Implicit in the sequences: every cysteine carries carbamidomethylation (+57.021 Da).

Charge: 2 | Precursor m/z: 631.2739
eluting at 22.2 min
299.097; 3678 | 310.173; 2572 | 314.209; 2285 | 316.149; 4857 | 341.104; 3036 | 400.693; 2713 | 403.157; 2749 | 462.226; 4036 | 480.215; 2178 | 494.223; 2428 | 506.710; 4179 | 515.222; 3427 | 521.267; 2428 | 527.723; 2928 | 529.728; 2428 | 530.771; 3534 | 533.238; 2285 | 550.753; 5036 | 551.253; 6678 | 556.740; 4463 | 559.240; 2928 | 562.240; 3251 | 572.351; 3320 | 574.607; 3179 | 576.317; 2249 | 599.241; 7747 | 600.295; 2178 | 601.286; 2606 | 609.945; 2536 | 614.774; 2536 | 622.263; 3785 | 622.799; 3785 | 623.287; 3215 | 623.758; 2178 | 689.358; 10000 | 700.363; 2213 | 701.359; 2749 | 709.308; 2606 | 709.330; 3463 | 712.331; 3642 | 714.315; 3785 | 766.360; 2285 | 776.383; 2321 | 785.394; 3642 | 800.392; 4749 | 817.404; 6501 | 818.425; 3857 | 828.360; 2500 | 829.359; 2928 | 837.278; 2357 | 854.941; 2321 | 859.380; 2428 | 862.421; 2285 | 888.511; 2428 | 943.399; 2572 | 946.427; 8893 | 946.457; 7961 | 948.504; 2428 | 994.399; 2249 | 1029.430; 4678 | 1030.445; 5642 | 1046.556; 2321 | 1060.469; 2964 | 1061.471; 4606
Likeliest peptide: SNNSFLHDNVD, probability 0.99
PTMs: none
Molecular formula: C52H76N16O21
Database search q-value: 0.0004
Precursor neutral mass: 1260.533 Da
Annotated peaks:
299.097 b(3)-NH3
400.693 b(7)²⁺
403.157 b(4)
506.710 b(9)-NH3²⁺
515.222 b(9)²⁺
599.241 y(5)
622.263 precursor-H2O²⁺
712.331 y(6)
946.427 y(8)
1029.430 b(9)
1060.469 y(9)

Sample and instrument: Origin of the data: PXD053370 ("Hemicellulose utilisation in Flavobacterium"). The material is from Flavobacterium sp. F52. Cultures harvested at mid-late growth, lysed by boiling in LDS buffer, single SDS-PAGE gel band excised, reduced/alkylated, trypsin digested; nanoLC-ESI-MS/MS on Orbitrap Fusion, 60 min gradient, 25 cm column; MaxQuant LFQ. Conditions of this sample: material: whole cells; medium: minimal A medium with glucose. The proteins had been digested by trypsin. MS instrument: Orbitrap Fusion.